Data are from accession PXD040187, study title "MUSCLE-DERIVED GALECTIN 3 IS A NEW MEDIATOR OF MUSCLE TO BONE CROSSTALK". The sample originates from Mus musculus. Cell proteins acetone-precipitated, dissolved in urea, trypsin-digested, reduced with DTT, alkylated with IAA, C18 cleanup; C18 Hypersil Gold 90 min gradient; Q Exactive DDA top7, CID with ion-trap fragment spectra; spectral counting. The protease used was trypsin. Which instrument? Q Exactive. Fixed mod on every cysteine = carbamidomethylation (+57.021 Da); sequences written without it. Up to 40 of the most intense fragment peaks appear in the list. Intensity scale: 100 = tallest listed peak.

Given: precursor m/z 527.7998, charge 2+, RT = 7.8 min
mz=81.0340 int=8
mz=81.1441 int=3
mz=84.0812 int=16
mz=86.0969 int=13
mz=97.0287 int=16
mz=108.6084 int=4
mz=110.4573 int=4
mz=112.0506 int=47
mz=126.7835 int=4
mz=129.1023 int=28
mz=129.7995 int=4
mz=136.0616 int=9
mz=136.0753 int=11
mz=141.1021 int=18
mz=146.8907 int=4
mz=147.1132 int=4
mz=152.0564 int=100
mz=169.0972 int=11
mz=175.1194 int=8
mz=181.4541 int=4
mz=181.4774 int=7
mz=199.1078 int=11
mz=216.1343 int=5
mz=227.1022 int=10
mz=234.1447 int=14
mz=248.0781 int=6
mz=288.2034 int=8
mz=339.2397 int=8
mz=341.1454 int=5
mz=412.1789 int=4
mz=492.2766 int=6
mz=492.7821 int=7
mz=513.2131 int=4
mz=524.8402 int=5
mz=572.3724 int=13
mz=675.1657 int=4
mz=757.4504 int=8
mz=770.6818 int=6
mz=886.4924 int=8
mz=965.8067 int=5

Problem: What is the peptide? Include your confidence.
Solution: APENAPLKSK, probability 99%

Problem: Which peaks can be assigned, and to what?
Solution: {"129.10": "y1-H2O", "141.10": "a2", "84.08": "imm K-NH3", "234.14": "y2", "86.10": "imm L/I", "572.37": "y5", "169.10": "b2", "886.49": "y8", "757.45": "y7", "339.24": "PLK internal", "492.78": "y9 2+ iso1", "492.28": "y9 2+", "341.15": "PEN internal", "216.13": "y2-H2O", "147.11": "y1", "412.18": "b4"}

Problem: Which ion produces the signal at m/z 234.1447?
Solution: At m/z 234.1447 the ion is y2, which denotes the last 2 residues (SK), charge 1+.

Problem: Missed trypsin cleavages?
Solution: Missed sites: 1, after K8.

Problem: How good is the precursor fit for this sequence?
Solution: Compared with the calculated m/z (527.7982), the error amounts to +3.0 ppm.